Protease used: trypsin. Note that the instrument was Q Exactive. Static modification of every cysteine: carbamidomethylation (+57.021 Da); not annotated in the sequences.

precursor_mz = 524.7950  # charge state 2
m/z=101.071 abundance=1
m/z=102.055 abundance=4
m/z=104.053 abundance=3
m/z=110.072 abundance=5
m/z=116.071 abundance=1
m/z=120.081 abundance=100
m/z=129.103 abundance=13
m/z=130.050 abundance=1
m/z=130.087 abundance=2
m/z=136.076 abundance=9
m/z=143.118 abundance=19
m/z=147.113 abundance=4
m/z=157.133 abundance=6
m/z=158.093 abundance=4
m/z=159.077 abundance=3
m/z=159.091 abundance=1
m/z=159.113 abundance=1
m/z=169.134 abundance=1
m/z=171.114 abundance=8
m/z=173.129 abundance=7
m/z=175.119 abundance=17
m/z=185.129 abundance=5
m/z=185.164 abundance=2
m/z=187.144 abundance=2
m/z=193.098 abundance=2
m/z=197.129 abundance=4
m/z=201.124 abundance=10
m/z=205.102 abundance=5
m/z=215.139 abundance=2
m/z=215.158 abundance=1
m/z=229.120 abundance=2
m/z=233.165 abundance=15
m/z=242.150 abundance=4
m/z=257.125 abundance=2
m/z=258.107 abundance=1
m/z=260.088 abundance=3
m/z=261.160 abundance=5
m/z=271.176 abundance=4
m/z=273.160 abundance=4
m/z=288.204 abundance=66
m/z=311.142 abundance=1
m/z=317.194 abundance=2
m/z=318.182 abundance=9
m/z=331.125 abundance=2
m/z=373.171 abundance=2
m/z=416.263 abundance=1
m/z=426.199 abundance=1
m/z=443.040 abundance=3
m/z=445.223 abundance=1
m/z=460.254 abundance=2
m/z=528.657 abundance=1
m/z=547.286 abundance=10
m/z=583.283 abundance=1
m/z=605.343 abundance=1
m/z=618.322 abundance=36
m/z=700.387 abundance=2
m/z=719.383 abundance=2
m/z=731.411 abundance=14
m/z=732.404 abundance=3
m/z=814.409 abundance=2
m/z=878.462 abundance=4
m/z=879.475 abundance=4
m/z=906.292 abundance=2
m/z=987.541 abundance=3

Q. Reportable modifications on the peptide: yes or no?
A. No.

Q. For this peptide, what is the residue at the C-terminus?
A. Arginine (R).

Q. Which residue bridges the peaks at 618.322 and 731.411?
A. They sit 113.089 apart, and that matches leucine or isoleucine (L/I) (residue mass 113.084).

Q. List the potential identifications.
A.
1. GLFIASGDIR 99%

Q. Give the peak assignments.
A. imm F (120.081), a2 (143.118), internal-IA-CO (157.133), y1-NH3 (158.093), internal-AS (159.077), b2 (171.114), y1 (175.119), internal-IA (185.129), internal-DI-CO (201.124), internal-DI (229.120), internal-LF-CO (233.165), internal-SGD (260.088), internal-LF (261.160), y2-NH3 (271.176), y2 (288.204), b3 (318.182), internal-ASGD (331.125), internal-SGDI (373.171), y4 (460.254), y5 (547.286), y6 (618.322), y7 (731.411)

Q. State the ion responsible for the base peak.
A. m/z 120.081: imm F, the immonium ion of phenylalanine.

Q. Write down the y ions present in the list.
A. y1, y2, y4, y5, y6 and y7.

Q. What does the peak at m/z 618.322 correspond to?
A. For m/z 618.322, the assignment is y6: the last 6 residues (ASGDIR), charge 1+.